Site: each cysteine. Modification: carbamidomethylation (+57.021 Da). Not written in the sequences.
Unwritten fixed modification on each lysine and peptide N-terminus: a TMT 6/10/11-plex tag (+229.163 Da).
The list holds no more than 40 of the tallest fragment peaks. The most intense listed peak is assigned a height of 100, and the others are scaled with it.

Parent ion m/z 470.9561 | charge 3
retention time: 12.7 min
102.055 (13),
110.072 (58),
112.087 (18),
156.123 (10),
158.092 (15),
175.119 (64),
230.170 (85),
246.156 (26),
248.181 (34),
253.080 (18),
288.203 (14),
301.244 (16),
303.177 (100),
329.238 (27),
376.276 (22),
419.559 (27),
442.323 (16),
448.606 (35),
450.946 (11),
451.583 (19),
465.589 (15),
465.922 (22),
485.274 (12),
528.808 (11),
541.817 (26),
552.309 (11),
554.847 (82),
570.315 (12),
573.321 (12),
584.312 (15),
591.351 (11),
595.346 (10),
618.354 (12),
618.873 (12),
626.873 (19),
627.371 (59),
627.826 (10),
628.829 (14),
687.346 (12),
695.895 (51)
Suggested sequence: VIHKGN[Deamidated]AGR
Match confidence: 90%
Other contenders: n/a
Modified residues: deamidation on N6 | Elemental formula: C56[13C]8H109N17[15N]2O16 | Bond coverage: 4 of 8 | Precursor neutral mass: 1409.846 Da | Residues the ladder does not order: H3-N6, A7-G8
Peak identities: 110.072 = imm. H, 112.087 = imm. R-NH3, 158.092 = y1-NH3, 175.119 = y1, 230.170 = intact tag, 301.244 = a1, 303.177 = y3, 329.238 = b1, 442.323 = b2, 485.274 = y7^2, 541.817 = y8^2, 554.847 = b6^2, 618.873 = b8^2

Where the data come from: The sample under study is from Eriocheir sinensis. Sample conditions: material: androgenic gland. Proteins were cut into peptides with trypsin. Precursors were fragmented using HCD; instrument: Q Exactive HF.